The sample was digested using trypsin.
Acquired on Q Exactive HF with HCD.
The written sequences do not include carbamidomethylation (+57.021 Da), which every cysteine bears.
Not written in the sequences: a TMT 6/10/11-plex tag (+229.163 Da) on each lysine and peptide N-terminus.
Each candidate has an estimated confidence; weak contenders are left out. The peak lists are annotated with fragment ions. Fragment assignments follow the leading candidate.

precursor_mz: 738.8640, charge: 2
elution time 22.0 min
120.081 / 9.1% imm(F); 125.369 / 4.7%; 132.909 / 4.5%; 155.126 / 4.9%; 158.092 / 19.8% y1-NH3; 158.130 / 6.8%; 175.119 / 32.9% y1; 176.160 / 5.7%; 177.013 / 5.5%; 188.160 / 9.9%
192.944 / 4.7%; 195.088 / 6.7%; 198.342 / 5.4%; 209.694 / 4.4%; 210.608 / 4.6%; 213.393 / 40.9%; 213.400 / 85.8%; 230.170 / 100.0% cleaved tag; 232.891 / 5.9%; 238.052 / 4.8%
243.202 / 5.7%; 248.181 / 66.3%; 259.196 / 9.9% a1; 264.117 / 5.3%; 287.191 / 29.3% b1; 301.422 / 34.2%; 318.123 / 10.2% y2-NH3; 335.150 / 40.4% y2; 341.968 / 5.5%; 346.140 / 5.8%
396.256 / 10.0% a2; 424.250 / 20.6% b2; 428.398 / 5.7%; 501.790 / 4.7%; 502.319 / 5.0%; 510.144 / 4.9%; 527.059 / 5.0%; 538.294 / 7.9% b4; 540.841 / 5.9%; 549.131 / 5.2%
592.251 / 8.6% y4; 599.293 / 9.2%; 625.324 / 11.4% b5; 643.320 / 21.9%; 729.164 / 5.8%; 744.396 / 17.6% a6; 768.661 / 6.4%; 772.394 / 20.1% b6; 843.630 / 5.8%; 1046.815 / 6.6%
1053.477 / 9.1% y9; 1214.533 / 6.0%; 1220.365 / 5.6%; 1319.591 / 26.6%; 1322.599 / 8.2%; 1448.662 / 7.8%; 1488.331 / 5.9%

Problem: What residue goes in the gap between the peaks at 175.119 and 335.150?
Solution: The separation is 160.031, consistent with cysteine (C) with carbamidomethylation at residue mass 160.031.

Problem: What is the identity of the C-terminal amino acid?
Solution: Arginine, written R.

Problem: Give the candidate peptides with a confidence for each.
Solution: GHGGSFIQECR
Assignment confidence: very high

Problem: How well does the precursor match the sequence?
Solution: Theoretical m/z 738.8644; mass error -0.5 ppm.

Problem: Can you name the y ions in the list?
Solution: y1, y2, y4 and y9.

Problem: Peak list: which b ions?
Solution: b1, b2, b4, b5 and b6.